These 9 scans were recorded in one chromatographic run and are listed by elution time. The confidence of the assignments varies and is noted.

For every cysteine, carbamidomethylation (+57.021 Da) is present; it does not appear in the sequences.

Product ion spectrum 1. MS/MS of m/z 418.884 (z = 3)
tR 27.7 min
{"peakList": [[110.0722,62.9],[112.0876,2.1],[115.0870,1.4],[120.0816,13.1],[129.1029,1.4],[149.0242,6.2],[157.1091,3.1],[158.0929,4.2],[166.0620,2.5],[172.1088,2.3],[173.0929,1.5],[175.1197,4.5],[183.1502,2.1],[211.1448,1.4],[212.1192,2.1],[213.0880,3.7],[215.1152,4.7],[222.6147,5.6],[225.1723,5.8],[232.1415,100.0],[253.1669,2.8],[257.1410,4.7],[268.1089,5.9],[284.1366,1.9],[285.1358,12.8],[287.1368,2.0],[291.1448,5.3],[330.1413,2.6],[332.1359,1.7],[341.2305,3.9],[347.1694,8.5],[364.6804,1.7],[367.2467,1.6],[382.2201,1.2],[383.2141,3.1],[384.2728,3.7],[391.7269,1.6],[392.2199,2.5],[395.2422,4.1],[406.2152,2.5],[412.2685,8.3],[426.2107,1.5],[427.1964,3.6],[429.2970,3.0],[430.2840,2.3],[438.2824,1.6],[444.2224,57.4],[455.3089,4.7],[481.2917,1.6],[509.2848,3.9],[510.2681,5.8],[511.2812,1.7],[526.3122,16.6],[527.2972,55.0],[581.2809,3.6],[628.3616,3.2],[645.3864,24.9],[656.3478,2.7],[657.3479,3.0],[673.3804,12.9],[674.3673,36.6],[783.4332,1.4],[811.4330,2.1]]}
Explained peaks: 175.1197 y1 | 232.1415 y2 | 347.1694 y3 | 444.2224 y4 | 222.6147 y4^2 | 581.2809 y5 | 291.1448 y5^2 | 364.6804 y6^2 | 341.2305 b3 | 412.2685 b4 | 527.2972 b5 | 674.3673 b6 | 406.2152 b7^2 | 157.1091 y1-18 | 158.0929 y1-17 | 215.1152 y2-17 | 330.1413 y3-17 | 426.2107 y4-18 | 427.1964 y4-17 | 253.1669 b2-17 | 395.2422 b4-17 | 509.2848 b5-18 | 510.2681 b5-17 | 384.2728 a4 | 213.0880 int PD | 257.1410 int FH-28 | 285.1358 int FH | 110.0722 immonium H | 112.0876 immonium R-17 | 120.0816 immonium F
Peptide call: RLAAN(+0.98)FHPDGR [near certain, 99%]
Modified residues: deamidation on N5 | Elemental formula: C54H83N19O16

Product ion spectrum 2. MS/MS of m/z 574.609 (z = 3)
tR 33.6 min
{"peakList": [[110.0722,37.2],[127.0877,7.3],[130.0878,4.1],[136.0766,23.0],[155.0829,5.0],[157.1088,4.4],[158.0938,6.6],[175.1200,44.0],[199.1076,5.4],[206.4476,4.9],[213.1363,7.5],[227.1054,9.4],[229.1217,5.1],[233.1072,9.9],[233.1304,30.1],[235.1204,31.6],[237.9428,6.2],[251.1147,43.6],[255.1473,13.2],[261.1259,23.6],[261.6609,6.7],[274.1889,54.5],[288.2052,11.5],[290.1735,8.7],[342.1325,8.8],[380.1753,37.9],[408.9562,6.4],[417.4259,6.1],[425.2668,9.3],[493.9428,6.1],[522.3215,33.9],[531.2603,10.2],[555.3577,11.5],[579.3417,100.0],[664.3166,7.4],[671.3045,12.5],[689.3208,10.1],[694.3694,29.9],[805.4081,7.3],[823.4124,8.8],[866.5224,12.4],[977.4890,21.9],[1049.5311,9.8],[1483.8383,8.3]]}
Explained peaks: 175.1200 y1 | 288.2052 y2 | 425.2668 y3 | 213.1363 y3^2 | 522.3215 y4 | 261.6609 y4^2 | 579.3417 y5 | 290.1735 y5^2 | 694.3694 y6 | 823.4124 y7 | 977.4890 y9 | 251.1147 b2 | 157.1088 y1-18 | 158.0938 y1-17 | 805.4081 y7-18 | 233.1072 b2-18 | 127.0877 int GP-28 | 155.0829 int GP | 199.1076 int PE-28 | 227.1054 int PE | 233.1304 int PY-28 | 235.1204 int HP | 261.1259 int PY | 342.1325 int PED | 110.0722 immonium H | 136.0766 immonium Y
Peptide call: (+42.01)-AHPYYAGPEDGPHLR [near certain, 99%]
Modified residues: acetylation on the N-terminus | Elemental formula: C78H108N22O23

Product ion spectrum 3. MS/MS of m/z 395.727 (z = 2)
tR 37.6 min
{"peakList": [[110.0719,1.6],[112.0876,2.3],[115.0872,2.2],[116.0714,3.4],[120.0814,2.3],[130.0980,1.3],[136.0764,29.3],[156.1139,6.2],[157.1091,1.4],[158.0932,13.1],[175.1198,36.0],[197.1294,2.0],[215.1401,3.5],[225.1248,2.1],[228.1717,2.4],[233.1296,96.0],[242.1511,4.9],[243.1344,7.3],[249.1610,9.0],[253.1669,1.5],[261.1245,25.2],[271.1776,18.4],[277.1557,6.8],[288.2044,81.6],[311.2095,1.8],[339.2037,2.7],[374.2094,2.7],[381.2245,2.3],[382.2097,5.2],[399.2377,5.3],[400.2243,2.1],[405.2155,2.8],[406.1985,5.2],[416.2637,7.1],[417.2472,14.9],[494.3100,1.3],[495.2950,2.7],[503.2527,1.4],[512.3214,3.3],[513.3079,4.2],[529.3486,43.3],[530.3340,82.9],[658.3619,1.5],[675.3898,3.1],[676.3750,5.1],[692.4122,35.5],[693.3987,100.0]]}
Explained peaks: 175.1198 y1 | 288.2044 y2 | 417.2472 y3 | 530.3340 y4 | 693.3987 y5 | 261.1245 b2 | 374.2094 b3 | 503.2527 b4 | 157.1091 y1-18 | 158.0932 y1-17 | 271.1776 y2-17 | 399.2377 y3-18 | 400.2243 y3-17 | 512.3214 y4-18 | 513.3079 y4-17 | 676.3750 y5-17 | 233.1296 a2 | 215.1401 int LQ(+0.98)-28 | 243.1344 int LQ(+0.98) | 249.1610 int YL-28 | 277.1557 int YL | 406.1985 int YLQ(+0.98) | 112.0876 immonium R-17 | 136.0764 immonium Y
Peptide call: PYLQ(+0.98)LR [near certain, 98%]
Modified residues: deamidation on Q4 | Elemental formula: C37H59N9O10

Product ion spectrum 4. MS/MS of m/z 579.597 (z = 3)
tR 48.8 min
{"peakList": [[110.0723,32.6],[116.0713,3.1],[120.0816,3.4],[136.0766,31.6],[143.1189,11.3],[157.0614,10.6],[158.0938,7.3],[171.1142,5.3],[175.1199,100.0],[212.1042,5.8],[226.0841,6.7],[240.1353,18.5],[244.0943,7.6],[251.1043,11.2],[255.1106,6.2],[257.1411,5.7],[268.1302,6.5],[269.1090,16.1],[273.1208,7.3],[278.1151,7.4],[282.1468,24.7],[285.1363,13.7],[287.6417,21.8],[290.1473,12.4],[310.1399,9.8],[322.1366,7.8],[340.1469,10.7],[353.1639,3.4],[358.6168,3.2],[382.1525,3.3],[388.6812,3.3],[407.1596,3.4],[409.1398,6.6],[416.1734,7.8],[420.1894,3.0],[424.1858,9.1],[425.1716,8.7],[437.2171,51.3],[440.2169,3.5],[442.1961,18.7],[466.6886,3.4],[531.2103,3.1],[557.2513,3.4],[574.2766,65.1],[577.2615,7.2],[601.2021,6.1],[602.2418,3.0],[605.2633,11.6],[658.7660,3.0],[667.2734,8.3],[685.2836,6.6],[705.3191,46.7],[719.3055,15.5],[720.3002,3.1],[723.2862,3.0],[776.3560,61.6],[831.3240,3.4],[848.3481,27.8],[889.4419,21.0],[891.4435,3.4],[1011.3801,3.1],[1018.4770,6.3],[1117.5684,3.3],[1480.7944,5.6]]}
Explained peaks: 175.1199 y1 | 290.1473 y2 | 437.2171 y3 | 574.2766 y4 | 287.6417 y4^2 | 705.3191 y5 | 353.1639 y5^2 | 776.3560 y6 | 388.6812 y6^2 | 889.4419 y7 | 1018.4770 y8 | 157.0614 b1 | 442.1961 b4 | 605.2633 b5 | 719.3055 b6 | 848.3481 b7 | 158.0938 y1-17 | 273.1208 y2-17 | 420.1894 y3-17 | 557.2513 y4-17 | 310.1399 b3-17 | 424.1858 b4-18 | 425.1716 b4-17 | 831.3240 b7-17 | 577.2615 a5 | 143.1189 int GL-28 | 171.1142 int GL | 226.0841 int NE-18 | 244.0943 int NE | 257.1411 int HF-28 | 269.1090 int MH | 278.1151 int YN | 285.1363 int HF | 340.1469 int AMH | 407.1596 int YNE | 110.0723 immonium H | 120.0816 immonium F | 136.0766 immonium Y
Peptide call: (+42.01)-NGLDYNELAMHFDR [near certain, 99%]
Modified residues: acetylation on the N-terminus | Elemental formula: C75H109N21O25S

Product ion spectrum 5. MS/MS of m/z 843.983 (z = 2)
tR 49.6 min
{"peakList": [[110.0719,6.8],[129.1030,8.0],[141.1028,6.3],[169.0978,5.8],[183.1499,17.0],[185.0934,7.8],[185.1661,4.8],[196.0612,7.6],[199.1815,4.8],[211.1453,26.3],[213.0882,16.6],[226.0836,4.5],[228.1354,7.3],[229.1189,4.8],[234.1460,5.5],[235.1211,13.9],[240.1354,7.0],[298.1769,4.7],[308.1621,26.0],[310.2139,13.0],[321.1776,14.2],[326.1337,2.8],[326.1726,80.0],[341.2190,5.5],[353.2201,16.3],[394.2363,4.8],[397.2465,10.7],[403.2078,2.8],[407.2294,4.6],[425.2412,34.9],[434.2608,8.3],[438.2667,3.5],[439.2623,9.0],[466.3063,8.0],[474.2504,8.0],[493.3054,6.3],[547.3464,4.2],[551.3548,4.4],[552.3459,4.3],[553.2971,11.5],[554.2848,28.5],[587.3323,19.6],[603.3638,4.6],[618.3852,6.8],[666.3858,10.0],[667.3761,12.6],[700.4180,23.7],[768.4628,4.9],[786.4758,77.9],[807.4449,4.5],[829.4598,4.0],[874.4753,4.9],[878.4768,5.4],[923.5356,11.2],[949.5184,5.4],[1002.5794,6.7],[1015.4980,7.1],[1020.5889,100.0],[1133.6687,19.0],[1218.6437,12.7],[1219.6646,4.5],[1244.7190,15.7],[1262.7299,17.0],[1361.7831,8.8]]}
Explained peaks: 234.1460 y2 | 321.1776 y3 | 434.2608 y4 | 547.3464 y5 | 618.3852 y6 | 786.4758 y8 | 923.5356 y9 | 1020.5889 y10 | 1133.6687 y11 | 1361.7831 y13 | 213.0882 b2 | 326.1726 b3 | 425.2412 b4 | 554.2848 b5 | 667.3761 b6 | 129.1030 y1-18 | 768.4628 y8-18 | 1002.5794 y10-18 | 308.1621 b3-18 | 407.2294 b4-18 | 185.0934 a2 | 298.1769 a3 | 397.2465 a4 | 141.1028 int PA-28 | 169.0978 int PA | 183.1499 int PL-28 | 211.1453 int PL | 229.1189 int VQ(+0.98) | 235.1211 int PH | 240.1354 int PAA | 310.2139 int PLV | 353.2201 int PAAL | 403.2078 int PHPA | 466.3063 int PAALI | 474.2504 int PHPAA | 552.3459 int PLVQ(+0.98)L | 587.3323 int PHPAAL | 110.0719 immonium H
Peptide call: DPLVQ(+0.98)LPHPAALISSK [very likely, 85%]
Modified residues: deamidation on Q5 | Elemental formula: C77H127N19O23

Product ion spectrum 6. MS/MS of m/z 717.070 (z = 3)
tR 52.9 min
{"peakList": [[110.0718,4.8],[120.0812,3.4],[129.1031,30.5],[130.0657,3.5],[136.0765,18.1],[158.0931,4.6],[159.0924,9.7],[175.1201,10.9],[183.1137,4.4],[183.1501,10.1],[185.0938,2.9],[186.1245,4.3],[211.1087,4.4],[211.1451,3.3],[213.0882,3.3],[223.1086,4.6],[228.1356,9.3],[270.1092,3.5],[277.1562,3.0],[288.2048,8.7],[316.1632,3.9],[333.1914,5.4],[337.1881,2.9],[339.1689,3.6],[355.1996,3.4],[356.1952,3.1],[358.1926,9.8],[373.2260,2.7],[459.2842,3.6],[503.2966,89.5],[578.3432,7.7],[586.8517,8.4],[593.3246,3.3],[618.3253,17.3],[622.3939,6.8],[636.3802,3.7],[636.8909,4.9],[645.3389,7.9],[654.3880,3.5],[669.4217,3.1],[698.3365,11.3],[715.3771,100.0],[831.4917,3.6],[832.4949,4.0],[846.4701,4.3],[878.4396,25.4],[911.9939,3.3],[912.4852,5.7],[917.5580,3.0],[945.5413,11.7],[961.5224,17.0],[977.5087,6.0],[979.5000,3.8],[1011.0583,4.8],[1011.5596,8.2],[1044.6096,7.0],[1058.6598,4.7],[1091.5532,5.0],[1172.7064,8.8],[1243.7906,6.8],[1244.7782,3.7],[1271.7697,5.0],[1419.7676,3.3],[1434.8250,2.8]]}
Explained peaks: 175.1201 y1 | 333.1914 y3 | 503.2966 y5 | 618.3253 y6 | 715.3771 y7 | 358.1926 y7^2 | 878.4396 y8 | 977.5087 y9 | 1091.5532 y10 | 911.9939 y15^2 | 961.5224 y16^2 | 1011.0583 y17^2 | 669.4217 b5 | 832.4949 b6 | 1058.6598 b8 | 1172.7064 b9 | 586.8517 b9^2 | 1271.7697 b10 | 636.3802 b10^2 | 1434.8250 b11 | 158.0931 y1-17 | 316.1632 y3-17 | 211.1451 b2-17 | 578.3432 b9-17^2 | 185.0938 int PD-28 | 213.0882 int PD | 228.1356 int LN | 270.1092 int PDG | 277.1562 int YL | 136.0765 immonium Y | 159.0924 immonium W | 1011.5596 y17^2 M+1
Peptide call: KVVWRYLLNVYPDGLTGR [near certain, 99%]
Modified residues: none | Elemental formula: C101H157N27O25

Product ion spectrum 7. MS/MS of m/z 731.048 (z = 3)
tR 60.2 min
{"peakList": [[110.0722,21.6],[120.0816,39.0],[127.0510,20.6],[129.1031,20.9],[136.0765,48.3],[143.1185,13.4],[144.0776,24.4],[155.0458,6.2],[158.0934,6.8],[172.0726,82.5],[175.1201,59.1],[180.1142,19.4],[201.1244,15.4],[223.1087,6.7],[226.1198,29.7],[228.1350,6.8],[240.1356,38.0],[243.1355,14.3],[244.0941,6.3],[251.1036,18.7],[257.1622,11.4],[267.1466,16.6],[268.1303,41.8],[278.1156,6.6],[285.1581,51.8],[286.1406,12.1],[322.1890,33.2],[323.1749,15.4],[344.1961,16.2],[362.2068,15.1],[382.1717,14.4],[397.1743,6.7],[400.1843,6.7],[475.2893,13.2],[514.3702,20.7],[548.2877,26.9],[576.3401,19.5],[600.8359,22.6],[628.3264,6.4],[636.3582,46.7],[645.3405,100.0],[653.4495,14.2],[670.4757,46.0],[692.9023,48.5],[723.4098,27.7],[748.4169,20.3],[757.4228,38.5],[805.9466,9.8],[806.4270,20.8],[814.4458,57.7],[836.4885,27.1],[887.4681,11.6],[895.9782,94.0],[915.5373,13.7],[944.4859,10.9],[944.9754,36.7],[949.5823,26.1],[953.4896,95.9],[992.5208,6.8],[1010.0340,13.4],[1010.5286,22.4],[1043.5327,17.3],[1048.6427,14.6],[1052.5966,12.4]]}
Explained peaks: 1010.5286 y16^2 | 172.0726 b2 | 285.1581 b3 | 400.1843 b4 | 129.1031 y1-18 | 915.5373 y7-18 | 1052.5966 y8-18 | 805.9466 y13-18^2 | 806.4270 y13-17^2 | 887.4681 y14-18^2 | 944.9754 y15-18^2 | 155.0458 b2-17 | 267.1466 b3-18 | 268.1303 b3-17 | 382.1717 b4-18 | 144.0776 a2 | 257.1622 a3 | 286.1406 int GLD | 110.0722 immonium H | 120.0816 immonium F | 136.0765 immonium Y
Peptide call: NGLDYNELAMHFDRLVRK [toss-up, 60%]

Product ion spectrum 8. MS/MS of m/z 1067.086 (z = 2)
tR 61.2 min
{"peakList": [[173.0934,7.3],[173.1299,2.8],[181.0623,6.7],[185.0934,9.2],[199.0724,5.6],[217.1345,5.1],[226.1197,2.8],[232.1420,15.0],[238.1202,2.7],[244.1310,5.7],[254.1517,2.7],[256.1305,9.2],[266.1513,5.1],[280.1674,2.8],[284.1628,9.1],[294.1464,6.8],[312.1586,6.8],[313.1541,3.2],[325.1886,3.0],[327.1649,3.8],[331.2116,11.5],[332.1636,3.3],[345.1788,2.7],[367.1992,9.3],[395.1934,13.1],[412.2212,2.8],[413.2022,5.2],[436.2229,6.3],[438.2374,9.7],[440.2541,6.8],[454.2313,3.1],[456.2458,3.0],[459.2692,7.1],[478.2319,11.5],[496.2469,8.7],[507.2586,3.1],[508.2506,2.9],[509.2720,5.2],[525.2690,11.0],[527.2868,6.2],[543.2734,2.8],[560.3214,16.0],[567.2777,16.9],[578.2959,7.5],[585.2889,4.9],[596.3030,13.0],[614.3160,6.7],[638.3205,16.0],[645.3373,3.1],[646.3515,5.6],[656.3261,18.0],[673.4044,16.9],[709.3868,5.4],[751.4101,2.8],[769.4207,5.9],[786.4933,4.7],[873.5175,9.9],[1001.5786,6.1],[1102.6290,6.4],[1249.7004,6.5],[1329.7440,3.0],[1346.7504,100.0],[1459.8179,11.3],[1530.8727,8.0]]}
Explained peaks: 232.1420 y2 | 331.2116 y3 | 459.2692 y4 | 560.3214 y5 | 673.4044 y6 | 786.4933 y7 | 873.5175 y8 | 1001.5786 y9 | 1102.6290 y10 | 1249.7004 y11 | 1346.7504 y12 | 1530.8727 y14 | 199.0724 b2-18 | 312.1586 b3-18 | 413.2022 b4-18 | 585.2889 b6-18 | 656.3261 b7-18 | 769.4207 b8-18 | 173.0934 int TA | 226.1197 int TAA-18 | 244.1310 int TAA | 345.1788 int TTAA
Peptide call: (+42.01)-SSLTTAALPFTQSILTQVGR [near certain, 99%]
Modified residues: acetylation on the N-terminus | Elemental formula: C94H157N25O31

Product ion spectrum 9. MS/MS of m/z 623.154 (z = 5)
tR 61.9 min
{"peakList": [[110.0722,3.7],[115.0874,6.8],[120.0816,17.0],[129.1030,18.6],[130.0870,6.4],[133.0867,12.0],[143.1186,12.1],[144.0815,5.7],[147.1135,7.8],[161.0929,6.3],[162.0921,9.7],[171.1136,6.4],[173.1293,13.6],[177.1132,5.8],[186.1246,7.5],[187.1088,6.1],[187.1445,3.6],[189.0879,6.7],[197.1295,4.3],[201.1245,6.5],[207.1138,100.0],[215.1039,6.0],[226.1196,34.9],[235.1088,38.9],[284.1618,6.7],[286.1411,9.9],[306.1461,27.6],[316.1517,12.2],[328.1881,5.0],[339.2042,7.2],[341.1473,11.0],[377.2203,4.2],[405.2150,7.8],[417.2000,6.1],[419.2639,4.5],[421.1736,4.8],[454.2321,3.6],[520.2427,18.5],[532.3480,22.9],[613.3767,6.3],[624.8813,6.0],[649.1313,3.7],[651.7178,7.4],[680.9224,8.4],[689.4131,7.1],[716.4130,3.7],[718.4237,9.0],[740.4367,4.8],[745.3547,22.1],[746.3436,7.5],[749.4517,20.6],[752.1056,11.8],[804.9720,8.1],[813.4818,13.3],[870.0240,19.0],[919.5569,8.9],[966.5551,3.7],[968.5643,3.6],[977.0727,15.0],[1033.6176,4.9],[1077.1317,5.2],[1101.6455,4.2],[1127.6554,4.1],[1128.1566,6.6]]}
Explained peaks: 147.1135 y1 | 419.2639 y4 | 532.3480 y5 | 680.9224 y12^2 | 749.4517 y13^2 | 813.4818 y14^2 | 870.0240 y15^2 | 919.5569 y16^2 | 613.3767 y16^3 | 977.0727 y17^2 | 651.7178 y17^3 | 1033.6176 y18^2 | 689.4131 y18^3 | 1077.1317 y19^2 | 718.4237 y19^3 | 1127.6554 y20^2 | 752.1056 y20^3 | 235.1088 b2 | 306.1461 b3 | 405.2150 b4 | 520.2427 b5 | 745.3547 b7 | 129.1030 y1-18 | 130.0870 y1-17 | 804.9720 y14-17^2 | 968.5643 y17-17^2 | 207.1138 a2 | 377.2203 a4 | 143.1186 int AV-28 | 161.0929 int TS-28 | 171.1136 int AV | 173.1293 int SL-28 | 186.1246 int GK | 187.1088 int VD-28 | 189.0879 int TS | 201.1245 int SL | 215.1039 int VD | 226.1196 int PQ | 286.1411 int AVD | 316.1517 int SLD | 328.1881 int LDV | 339.2042 int PQI | 341.1473 int DPQ | 417.2000 int TSLD | 454.2321 int DPQI | 110.0722 immonium H | 120.0816 immonium F | 1128.1566 y20^2 M+1
Peptide call: SFAVDPQITSLDVLQHILIRAFDLSGKK [near certain, 99%]
Modified residues: none | Elemental formula: C142H231N37O41

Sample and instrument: Organism(s): Homo sapiens. Digest: trypsin. For these spectra the fragmentation method was HCD.